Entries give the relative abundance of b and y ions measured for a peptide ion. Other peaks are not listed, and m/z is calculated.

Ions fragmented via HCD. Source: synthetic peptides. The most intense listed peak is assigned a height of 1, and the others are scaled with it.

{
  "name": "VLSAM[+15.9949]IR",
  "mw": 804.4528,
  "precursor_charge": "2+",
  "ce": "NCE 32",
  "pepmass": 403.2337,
  "peak_list": [[175.12,0.099,"y1"],[213.16,0.173,"b2"],[288.20,0.037,"y2"],[435.24,0.037,"y3"],[506.28,0.111,"y4"],[593.31,1.000,"y5"],[706.39,0.198,"y6"]]
}

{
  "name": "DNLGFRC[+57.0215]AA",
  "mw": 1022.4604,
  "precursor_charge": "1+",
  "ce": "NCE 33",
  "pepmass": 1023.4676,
  "peak_list": [[230.08,0.180,"b2"],[321.12,0.110,"y3"],[343.16,0.100,"b3"],[400.18,0.140,"b4"],[477.22,0.050,"y4"],[547.25,0.050,"b5"],[624.29,0.020,"y5"],[681.31,0.030,"y6"],[703.35,0.170,"b6"],[794.40,0.070,"y7"],[863.38,0.040,"b7"],[908.44,1.000,"y8"],[934.42,0.040,"b8"]]
}

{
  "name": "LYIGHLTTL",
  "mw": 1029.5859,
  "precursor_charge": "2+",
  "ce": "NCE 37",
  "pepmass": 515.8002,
  "peak_list": [[132.10,0.820,"y1"],[233.15,0.790,"y2"],[277.15,0.890,"b2"],[292.66,0.020,"b5++"],[390.24,0.030,"b3"],[447.28,0.050,"y4"],[459.26,0.020,"y8++"],[584.32,1.000,"b5"],[641.36,0.350,"y6"],[697.40,0.180,"b6"],[754.45,0.310,"y7"],[798.45,0.060,"b7"],[899.50,0.080,"b8"],[917.51,0.120,"y8"]]
}

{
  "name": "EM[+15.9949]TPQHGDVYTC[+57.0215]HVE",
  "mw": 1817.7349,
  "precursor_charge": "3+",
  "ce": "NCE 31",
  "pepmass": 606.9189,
  "peak_list": [[148.06,0.230,"y1"],[247.13,0.130,"y2"],[277.09,0.180,"b2"],[323.14,0.060,"y5++"],[378.13,0.060,"b3"],[384.19,0.310,"y3"],[404.67,0.170,"y6++"],[454.20,0.020,"y7++"],[456.68,0.030,"b8++"],[544.22,0.290,"y4"],[608.76,0.310,"y10++"],[645.27,0.680,"y5"],[672.79,0.060,"y11++"],[721.31,1.000,"y12++"],[771.84,0.480,"y13++"],[808.33,0.490,"y6"],[836.35,0.020,"b14++"],[845.35,0.040,"y14++"],[907.40,0.110,"y7"],[912.35,0.040,"b8"],[1011.42,0.030,"b9"],[1022.42,0.050,"y8"],[1079.45,0.150,"y9"],[1216.51,0.110,"y10"]]
}

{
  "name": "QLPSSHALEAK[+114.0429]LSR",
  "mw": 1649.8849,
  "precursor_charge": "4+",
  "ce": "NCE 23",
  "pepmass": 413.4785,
  "peak_list": [[175.12,0.030,"y1"],[242.15,0.070,"b2"],[262.15,0.170,"y2"],[309.19,0.030,"y4++"],[344.71,0.060,"y5++"],[375.24,0.290,"y3"],[409.23,0.430,"y6++"],[426.23,0.010,"b11+++"],[438.24,0.060,"y11+++"],[465.77,0.020,"y7++"],[470.59,1.000,"y12+++"],[501.29,0.020,"y8++"],[508.28,0.030,"y13+++"],[517.77,0.060,"b10++"],[613.34,0.020,"y10++"],[617.37,0.040,"y4"],[656.85,0.060,"y11++"],[688.41,0.040,"y5"],[705.38,0.050,"y12++"],[817.45,0.050,"y6"]]
}

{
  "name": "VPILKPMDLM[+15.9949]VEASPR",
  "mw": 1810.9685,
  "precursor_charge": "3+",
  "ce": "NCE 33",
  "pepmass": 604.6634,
  "peak_list": [[175.12,0.060,"y1"],[180.11,0.060,"y3++"],[197.13,0.250,"b2"],[272.17,0.110,"y2"],[310.21,0.080,"b3"],[329.68,0.040,"y6++"],[359.20,0.190,"y3"],[403.20,0.090,"y7++"],[423.30,0.070,"b4"],[430.24,0.650,"y4"],[447.76,0.030,"b8++"],[459.74,0.040,"y8++"],[504.30,0.070,"b9++"],[551.39,0.050,"b5"],[559.28,0.980,"y5"],[577.82,0.150,"b10++"],[631.30,0.470,"y11++"],[658.35,1.000,"y6"],[695.35,0.300,"y12++"],[751.89,0.220,"y13++"],[805.39,0.170,"y7"],[808.43,0.150,"y14++"],[856.96,0.160,"y15++"],[894.51,0.090,"b8"],[918.47,0.050,"y8"],[1007.60,0.090,"b9"],[1033.50,0.060,"y9"],[1154.63,0.040,"b10"],[1164.54,0.030,"y10"],[1261.59,0.390,"y11"],[1389.69,0.030,"y12"]]
}

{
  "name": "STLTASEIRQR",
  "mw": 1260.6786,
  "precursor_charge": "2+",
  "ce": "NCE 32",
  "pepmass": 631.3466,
  "peak_list": [[175.12,1.000,"y1"],[189.09,1.000,"b2"],[537.31,1.000,"y9++"],[572.36,0.500,"y4"],[859.47,0.500,"y7"],[960.52,1.000,"y8"]]
}

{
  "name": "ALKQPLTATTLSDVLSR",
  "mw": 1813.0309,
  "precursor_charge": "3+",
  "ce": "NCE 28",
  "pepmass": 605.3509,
  "peak_list": [[175.12,0.040,"y1"],[185.13,0.070,"b2"],[262.15,0.090,"y2"],[313.22,0.030,"b3"],[375.24,0.120,"y3"],[376.74,0.060,"b7++"],[395.23,0.020,"y7++"],[412.26,0.050,"b8++"],[441.28,0.110,"b4"],[462.78,0.050,"b9++"],[474.30,0.170,"y4"],[496.27,0.030,"y9++"],[513.30,0.020,"b10++"],[538.33,0.050,"b5"],[569.85,0.020,"b11++"],[589.33,0.260,"y5"],[613.36,0.030,"b12++"],[651.42,0.050,"b6"],[676.36,1.000,"y6"],[752.47,0.080,"b7"],[789.45,0.400,"y7"],[815.46,0.040,"y15++"],[823.50,0.090,"b8"],[890.49,0.260,"y8"],[924.55,0.050,"b9"],[991.54,0.140,"y9"],[1025.60,0.050,"b10"],[1062.58,0.060,"y10"],[1163.63,0.050,"y11"]]
}